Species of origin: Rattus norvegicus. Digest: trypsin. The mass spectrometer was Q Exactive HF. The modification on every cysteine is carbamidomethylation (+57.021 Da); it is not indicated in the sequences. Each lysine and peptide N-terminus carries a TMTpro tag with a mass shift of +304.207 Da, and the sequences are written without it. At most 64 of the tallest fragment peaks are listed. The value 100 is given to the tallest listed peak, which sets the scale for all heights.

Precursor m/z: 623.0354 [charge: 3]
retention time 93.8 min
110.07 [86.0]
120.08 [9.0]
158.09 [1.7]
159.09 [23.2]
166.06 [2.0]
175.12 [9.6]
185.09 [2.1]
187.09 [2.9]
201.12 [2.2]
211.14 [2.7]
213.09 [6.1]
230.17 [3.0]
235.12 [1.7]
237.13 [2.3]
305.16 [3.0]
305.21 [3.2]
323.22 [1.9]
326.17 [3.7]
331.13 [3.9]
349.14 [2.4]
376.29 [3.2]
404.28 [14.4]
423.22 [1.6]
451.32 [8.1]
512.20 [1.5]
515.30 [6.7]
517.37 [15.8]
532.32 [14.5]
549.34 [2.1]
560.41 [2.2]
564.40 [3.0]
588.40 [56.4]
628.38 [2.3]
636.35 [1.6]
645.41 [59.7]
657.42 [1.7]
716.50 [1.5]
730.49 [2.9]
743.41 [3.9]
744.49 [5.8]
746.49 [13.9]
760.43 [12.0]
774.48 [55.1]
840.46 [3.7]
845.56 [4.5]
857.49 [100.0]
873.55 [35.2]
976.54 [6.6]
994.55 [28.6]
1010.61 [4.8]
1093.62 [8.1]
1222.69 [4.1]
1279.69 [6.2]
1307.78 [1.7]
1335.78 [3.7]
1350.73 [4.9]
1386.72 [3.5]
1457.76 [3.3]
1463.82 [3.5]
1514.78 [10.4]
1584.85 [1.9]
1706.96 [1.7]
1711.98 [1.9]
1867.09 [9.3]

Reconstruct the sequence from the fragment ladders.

Charge 3+ and m/z 623.0354 put the neutral mass of the precursor at 1866.084 Da.

Stepping through the y ions from the C-terminus, beginning from water plus a proton (19.018):
y1 175.12: +156.10 = R
y? 532.32: +357.20 = residues not identified by this step
y? 645.41: +113.09 = L/I
y? 760.43: +115.02 = D
y? 857.49: +97.06 = P
y? 994.55: +137.06 = H
y? 1093.62: +99.07 = V
y? 1279.69: +186.07 = W
y? 1350.73: +71.04 = A
y? 1463.82: +113.09 = L/I
Last y -> MH+ (whole peptide): 403.27 = V with the terminal +304.21

In the b series, reading runs from the N-terminus and begins at a proton (1.007):
b1 404.28: +403.27 = V with the terminal +304.21
b2 517.37: +113.09 = L/I
b3 588.40: +71.03 = A
b4 774.48: +186.08 = W
b5 873.55: +99.07 = V
b6 1010.61: +137.06 = H
b8 1222.69: +212.08 = a gap that may be D + P (this step gives no order)
b9 1335.78: +113.09 = L/I

What the steps support is VLAWVHPDL<357.20>R; they leave the rest open. Read L as L or I.

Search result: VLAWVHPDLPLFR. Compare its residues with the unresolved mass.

357.20 = PLF (calculated 357.205)
Total: 1866.084 Da calculated, 1866.084 Da from the precursor.

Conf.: high
Fragment assignments: H immonium 110.07 | F immonium 120.08 | y1-NH3 158.09 | W immonium 159.09 | y1 175.12 | PD-CO internal 185.09 | LP internal 211.14 | PD internal 213.09 | HP internal 235.12 | VH internal 237.13 | y2-NH3 305.16 | cleaved tag 305.21 | PDL internal 326.17 | a1 376.29 | b1 404.28 | PDLP internal 423.22 | y4-NH3 515.30 | b2 517.37 | y4 532.32 | a3 560.41 | b3 588.40 | y5-NH3 628.38 | y5 645.41 | y6-NH3 743.41 | a4 746.49 | y6 760.43 | b4 774.48 | y7-NH3 840.46 | a5 845.56 | y7 857.49 | b5 873.55 | y8-H2O 976.54 | y8 994.55 | b6 1010.61 | y9 1093.62 | b8 1222.69 | y10 1279.69 | a9 1307.78 | b9 1335.78 | y11 1350.73 | y12 1463.82 | precursor 1867.09